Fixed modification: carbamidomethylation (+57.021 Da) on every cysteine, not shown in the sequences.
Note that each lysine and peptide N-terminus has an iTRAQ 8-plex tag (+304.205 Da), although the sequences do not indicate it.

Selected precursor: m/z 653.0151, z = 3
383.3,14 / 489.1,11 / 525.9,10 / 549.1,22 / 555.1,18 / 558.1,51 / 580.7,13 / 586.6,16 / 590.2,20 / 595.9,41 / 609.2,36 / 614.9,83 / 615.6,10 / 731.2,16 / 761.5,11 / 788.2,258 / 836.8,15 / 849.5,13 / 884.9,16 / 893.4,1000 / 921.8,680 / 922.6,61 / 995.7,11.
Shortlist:
- EDVLSFIQSHNPLGP: 99%
Calculated mass: 1956.0259 Da
Precursor mass error: -1.3 ppm
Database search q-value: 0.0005
Residues whose order the peaks leave open: E1-L4, S5-I7, Q8-N11, P12-L13
Explained peaks: 849.5 is y8, 761.5 is b4, 788.2 is b11(2+), 893.4 is b13(2+), 921.8 is b14(2+)

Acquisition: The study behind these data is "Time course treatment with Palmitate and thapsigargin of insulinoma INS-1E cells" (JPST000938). Species of origin: Rattus rattus. The protein sample was treated with trypsin for digestion. Instrument = LTQ Orbitrap Velos; fragmentation = CID. The fragment scans are low resolution (about ±0.5 m/z).